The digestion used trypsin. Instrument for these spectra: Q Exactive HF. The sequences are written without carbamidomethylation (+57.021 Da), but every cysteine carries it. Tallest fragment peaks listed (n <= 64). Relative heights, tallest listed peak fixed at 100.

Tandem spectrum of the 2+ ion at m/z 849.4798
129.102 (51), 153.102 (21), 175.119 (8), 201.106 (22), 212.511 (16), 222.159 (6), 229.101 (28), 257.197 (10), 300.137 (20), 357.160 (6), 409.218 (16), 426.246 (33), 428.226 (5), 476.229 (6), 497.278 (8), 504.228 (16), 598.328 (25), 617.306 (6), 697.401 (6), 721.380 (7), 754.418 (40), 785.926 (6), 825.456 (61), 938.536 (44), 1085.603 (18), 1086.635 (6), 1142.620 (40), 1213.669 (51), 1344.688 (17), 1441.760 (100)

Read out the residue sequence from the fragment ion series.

The 2+ precursor at m/z 849.4798 corresponds to a neutral mass of 1696.945 Da.

y-ion series, C-terminus onward, starting at 19.018 (water plus a proton):
y1 175.119: +156.101 = R
y? 426.246: +251.127 = residues left unassigned
y? 497.278: +71.032 = A
y? 598.328: +101.050 = T
y? 697.401: +99.073 = V
y? 754.418: +57.017 = G
y? 825.456: +71.038 = A
y? 938.536: +113.080 = L/I
y? 1085.603: +147.067 = F
y? 1142.620: +57.017 = G
y? 1213.669: +71.049 = A
y? 1441.760: +228.091 = possibly M + P, or N + N (order not shown)
Final y -> MH+: 256.19 = a gap consistent with K + K

What the steps support is {256.19}{228.091}AGFLAGVTA{251.127}R; they leave the rest open. Any L could be I.

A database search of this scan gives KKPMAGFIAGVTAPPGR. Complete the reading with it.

- KK: calculated 256.190, observed 256.19
- PM: calculated 228.093, observed 228.091
- PPG: calculated 251.127, observed 251.127
Peptide mass: 1696.945 Da (calculated).

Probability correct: 0.99
Labelled peaks: 175.119 y(1), 201.106 int(PM-CO), 229.101 int(PM), 257.197 b(2), 300.137 int(PMA), 357.160 int(PMAG), 409.218 y(4)-NH3, 426.246 y(4), 497.278 y(5), 504.228 int(PMAGF), 598.328 y(6), 617.306 int(PMAGFI), 697.401 y(7), 721.380 y(15)++, 754.418 y(8), 825.456 y(9), 938.536 y(10), 1085.603 y(11), 1142.620 y(12), 1213.669 y(13), 1344.688 y(14), 1441.760 y(15)